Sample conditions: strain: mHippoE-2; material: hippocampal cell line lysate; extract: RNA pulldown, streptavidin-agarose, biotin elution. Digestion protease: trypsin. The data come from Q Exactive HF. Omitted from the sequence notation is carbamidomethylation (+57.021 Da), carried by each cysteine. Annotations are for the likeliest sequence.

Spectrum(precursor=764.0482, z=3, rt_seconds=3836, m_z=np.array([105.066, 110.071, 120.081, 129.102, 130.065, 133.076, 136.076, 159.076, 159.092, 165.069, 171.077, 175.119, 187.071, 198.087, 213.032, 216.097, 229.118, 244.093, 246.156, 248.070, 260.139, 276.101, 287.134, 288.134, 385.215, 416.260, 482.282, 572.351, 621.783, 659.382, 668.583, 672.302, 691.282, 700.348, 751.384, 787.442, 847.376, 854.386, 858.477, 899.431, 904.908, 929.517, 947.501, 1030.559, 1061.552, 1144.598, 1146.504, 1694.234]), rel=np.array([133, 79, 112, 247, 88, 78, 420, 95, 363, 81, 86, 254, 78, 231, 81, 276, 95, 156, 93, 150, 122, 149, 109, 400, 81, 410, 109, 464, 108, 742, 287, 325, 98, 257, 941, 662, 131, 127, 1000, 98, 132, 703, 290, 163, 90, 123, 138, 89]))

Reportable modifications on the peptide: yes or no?
Yes, record oxidation on M3.

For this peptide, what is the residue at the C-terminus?
Residue: arginine (R).

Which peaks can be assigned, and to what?
y9 858.48, y7 659.38, y10 929.52, y8 787.44, y6 572.35, y4 416.26, b2 288.13, W immonium 159.09, int NT 216.10, y1 175.12, int NT-H2O 198.09, y11 1030.56, int M[Oxidation]Q 276.10, b8 847.38, y12 1144.60, a2 260.14, int ANT 287.13, b6 691.28, int DA-CO 159.08, int LD 229.12, y2 246.16, y8-H2O(2+) 385.22, int DA 187.07

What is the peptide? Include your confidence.
TWM[Oxidation]QGAGVLDANTAAQSGVGLAR
ID confidence: 99%
Other contenders: nothing close